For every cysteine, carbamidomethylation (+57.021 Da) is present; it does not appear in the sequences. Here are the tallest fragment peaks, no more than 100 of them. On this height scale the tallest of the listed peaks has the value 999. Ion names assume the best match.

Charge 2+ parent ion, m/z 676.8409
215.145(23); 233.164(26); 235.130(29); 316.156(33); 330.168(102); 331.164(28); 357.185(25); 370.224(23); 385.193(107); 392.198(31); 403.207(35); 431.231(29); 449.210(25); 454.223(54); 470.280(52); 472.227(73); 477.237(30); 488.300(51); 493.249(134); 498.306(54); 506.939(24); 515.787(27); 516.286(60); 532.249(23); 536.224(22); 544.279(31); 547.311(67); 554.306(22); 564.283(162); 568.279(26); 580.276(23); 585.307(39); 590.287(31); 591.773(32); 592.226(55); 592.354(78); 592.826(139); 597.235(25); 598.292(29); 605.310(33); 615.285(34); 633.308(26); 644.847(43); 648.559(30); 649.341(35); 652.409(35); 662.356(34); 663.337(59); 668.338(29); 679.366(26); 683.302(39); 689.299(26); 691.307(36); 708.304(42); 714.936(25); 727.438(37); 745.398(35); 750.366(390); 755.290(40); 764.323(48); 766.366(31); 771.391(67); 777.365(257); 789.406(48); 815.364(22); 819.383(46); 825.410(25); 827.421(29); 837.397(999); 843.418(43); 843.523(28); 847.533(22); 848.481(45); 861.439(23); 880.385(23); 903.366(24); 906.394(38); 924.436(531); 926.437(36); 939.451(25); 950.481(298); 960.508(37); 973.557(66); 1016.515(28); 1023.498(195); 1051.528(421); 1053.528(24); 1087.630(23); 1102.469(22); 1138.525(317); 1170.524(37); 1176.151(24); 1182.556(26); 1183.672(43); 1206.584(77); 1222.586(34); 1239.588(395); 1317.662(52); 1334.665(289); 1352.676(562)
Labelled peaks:
y3 +NMK	392.20
y4 +T	493.25
y5 +A	564.28
y6 +W	750.37
y7 +S	837.40
y8 +I	950.48
y9 +T	1051.53
y10 +M	1182.56
y11 +G	1239.59
b4	403.21
b5 +I	516.29
b7 +SW	789.41
b11	1206.58
y7-18	819.38
b4-18	385.19
b6-18	585.31
b7-18	771.39
precursor-17^2+	668.34
precursor	1352.68
First choice: LGMTISWATNMK, 0.99
Chemical formula: C59H97N15O17S2; Calculated mass: 1351.6628 Da; Precursor error: +3.3 ppm; Matched intensity: 47%; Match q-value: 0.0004; Order taken from the database: N10-M11

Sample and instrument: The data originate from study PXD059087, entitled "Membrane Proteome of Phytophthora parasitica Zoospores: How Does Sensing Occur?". This one is from Phytophthora nicotianae. Sample conditions: material: zoospore flagella membrane fraction; time: zoospore stage; medium: V8 liquid medium, then 2% water agar for 7 days, zoospores released in water; extract: membrane-enriched (Mem-PER), SDS-PAGE gel band in-gel tryptic digest. Protease used: trypsin. Run on timsTOF Pro.